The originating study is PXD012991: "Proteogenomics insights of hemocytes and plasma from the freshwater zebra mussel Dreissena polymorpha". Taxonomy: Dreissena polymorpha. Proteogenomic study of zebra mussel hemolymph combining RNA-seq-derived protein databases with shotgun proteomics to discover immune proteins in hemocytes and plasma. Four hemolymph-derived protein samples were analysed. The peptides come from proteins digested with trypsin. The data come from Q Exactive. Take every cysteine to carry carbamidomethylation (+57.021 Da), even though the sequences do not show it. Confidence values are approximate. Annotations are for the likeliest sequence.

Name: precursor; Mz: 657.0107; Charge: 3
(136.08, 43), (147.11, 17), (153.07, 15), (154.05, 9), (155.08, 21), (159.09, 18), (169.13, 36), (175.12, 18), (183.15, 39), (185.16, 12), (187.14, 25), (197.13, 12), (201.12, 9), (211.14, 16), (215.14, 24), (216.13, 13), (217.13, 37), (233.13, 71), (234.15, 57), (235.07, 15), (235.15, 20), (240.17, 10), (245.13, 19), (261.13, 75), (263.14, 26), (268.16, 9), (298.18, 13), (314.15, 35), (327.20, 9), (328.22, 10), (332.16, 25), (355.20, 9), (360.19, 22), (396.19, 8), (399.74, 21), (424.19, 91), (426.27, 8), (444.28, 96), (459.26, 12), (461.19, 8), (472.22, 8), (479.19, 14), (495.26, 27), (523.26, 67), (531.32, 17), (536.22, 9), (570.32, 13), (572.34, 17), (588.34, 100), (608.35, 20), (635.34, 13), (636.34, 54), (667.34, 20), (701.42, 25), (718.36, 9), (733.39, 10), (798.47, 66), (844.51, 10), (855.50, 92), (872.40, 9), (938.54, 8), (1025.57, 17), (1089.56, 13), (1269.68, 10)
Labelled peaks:
mz,ion
588.34,y6
444.28,y4
855.50,y9
424.19,b3
261.13,b2
233.13,a2
523.26,b4
798.47,y8
234.15,y2
636.34,b5
136.08,imm(Y)
183.15,int(IP-CO)
217.13,int(PF-CO)
314.15,int(PFS-H2O)
495.26,a4
263.14,int(YV)
332.16,int(PFS)
701.42,y7
360.19,b3-CH4SO
399.74,y8++
155.08,int(GP)
235.15,int(YV-CO)
608.35,a5
667.34,y13++
245.13,int(PF)
1025.57,y11-CH4SO
572.34,b5-CH4SO
147.11,y1
211.14,int(IP)
235.07,int(SM[Oxidation])
479.19,int(PFSM[Oxidation])
216.13,y2-H2O
1089.56,y11
570.32,y6-H2O
635.34,y13-CH4SO++
298.18,int(SPL)
459.26,b4-CH4SO
197.13,b2-CH4SO
733.39,b6
1269.68,y13-CH4SO
355.20,int(PIGS)
268.16,int(GPI)
201.12,int(LS)
536.22,int(PFSM[Oxidation]G)
426.27,y4-H2O
396.19,a3
Candidate peptides:
#1 M[Oxidation]LYVIPFSM[Oxidation]GPIGSPLSK	almost certain
Modifications: oxidation on M1 and oxidation on M9; Error: +0.1 ppm; Intensity explained: 85%; Bonds covered: 13 of 17; Protein: phosphoenolpyruvate carboxykinase (GTP) (DPMN_174514, A0A9D4E6I1); Protein positions: 156-173; Protein's organism: Dreissena polymorpha; Stretches of unproven order: M1-L2, S8-M9, G13-S14, P15-L16